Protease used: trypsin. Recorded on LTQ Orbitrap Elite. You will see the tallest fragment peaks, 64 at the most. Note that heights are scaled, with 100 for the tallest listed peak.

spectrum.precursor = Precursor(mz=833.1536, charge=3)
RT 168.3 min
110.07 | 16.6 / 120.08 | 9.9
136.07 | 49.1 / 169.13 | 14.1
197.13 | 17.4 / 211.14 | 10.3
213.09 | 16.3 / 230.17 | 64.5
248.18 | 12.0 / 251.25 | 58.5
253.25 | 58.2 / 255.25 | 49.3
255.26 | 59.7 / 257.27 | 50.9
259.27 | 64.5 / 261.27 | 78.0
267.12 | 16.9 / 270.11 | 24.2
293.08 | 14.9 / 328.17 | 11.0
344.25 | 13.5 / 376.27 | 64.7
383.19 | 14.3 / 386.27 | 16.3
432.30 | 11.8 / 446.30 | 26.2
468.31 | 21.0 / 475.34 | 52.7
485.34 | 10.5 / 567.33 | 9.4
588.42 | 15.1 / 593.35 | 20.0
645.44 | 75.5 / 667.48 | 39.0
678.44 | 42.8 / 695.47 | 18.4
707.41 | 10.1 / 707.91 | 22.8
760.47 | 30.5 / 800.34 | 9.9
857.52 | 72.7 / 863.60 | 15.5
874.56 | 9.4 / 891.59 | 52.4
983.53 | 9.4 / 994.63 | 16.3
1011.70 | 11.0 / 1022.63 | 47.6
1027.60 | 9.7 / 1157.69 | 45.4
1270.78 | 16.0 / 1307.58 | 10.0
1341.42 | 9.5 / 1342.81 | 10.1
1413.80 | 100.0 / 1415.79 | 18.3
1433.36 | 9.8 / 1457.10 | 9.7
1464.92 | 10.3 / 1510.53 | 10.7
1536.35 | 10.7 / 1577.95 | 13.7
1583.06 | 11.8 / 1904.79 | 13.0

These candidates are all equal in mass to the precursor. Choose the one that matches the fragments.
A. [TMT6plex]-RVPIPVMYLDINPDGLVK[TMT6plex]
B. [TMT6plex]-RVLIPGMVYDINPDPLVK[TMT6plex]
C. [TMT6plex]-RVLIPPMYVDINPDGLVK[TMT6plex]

A
Matched b and y fragment ions: 15 for A, 5 for B and 10 for C.

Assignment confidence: 0.99
Annotation: y1+ +K[TMT6plex] at 376.27, y2+ +V at 475.34, y3+ +L at 588.42, y4+ +G at 645.44, y5+ +D at 760.47, y6+ +P at 857.52, b1+ +[TMT6plex]-R at 386.27, b2+ +V at 485.34, b4+ +PI at 695.47, b6+ +PV at 891.59, b6++ at 446.30, b7+ +M at 1022.63, b8++ +Y at 593.35, b10+ +LD at 1413.80, b10++ at 707.41, b2-NH3+ at 468.31, b4-NH3+ at 678.44, b6-NH3+ at 874.56, a4+ at 667.48, a6+ at 863.60, a7+ at 994.63, int(VP-CO) at 169.13, int(VP) at 197.13, int(PI) at 211.14, int(PD) at 213.09, int(PDG) at 270.11, int(PVM) at 328.17, int(PDGL) at 383.19, imm Y at 136.07, intact tag at 230.17